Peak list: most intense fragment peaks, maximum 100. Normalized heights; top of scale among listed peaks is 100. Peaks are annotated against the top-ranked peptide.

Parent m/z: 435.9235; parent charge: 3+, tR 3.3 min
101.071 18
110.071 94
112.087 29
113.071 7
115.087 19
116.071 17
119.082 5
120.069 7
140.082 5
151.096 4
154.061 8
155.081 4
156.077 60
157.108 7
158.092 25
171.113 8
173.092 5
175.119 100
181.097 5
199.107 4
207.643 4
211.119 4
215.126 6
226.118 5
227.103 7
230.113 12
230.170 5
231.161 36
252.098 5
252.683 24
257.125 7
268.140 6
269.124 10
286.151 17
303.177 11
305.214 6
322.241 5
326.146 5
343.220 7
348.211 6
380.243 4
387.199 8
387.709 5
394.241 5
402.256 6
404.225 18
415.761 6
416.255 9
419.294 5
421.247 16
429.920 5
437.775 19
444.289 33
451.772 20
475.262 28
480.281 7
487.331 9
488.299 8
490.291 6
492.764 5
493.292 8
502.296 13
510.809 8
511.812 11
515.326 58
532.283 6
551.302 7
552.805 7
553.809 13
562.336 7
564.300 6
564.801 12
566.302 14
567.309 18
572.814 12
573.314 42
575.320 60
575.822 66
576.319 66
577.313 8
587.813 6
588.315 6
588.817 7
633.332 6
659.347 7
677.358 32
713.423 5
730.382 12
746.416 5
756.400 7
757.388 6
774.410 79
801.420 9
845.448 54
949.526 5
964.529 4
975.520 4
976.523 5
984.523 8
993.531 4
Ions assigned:
  101.071 imm Q
  112.087 imm R-NH3
  157.108 y1-H2O
  158.092 y1-NH3
  175.119 y1
  231.161 b1++
  286.151 y2-NH3
  303.177 y2
  305.214 whole tag
  387.199 y3-NH3
  387.709 y7++
  404.225 y3
  416.255 b5++
  429.920 precursor-H2O+++
  451.772 b6++
  475.262 y4
  493.292 b7-H2O++
  502.296 b7++
  515.326 b2-NH3
  659.347 y6-H2O
  677.358 y6
  713.423 b4-NH3
  756.400 y7-H2O
  757.388 y7-NH3
  774.410 y7
  845.448 y8
ID: [TMTpro]-RAPTTATQR - near certain, 99%
Molecular formula: C48[13C]7H97N17[15N]2O17 | Calculated monoisotopic mass: 1304.7485 Da | Error: +0.1 ppm | Bond coverage: 7 of 8 | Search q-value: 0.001 | Species: Mus musculus | Neutral mass: 1304.749 Da

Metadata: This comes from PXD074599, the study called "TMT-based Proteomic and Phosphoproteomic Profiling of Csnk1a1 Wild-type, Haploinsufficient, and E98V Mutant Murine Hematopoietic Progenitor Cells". In terms of species, the sample is from Mus musculus. Sample details: material: hematopoietic progenitor cells; extract: total proteome; mixed genotypes: Csnk1a1 wild type, heterozygous floxed, haploinsufficient, E98V mutant; fraction: 28. Proteolytic enzyme: trypsin. Instrument: Orbitrap Exploris 480 (fragmentation by HCD).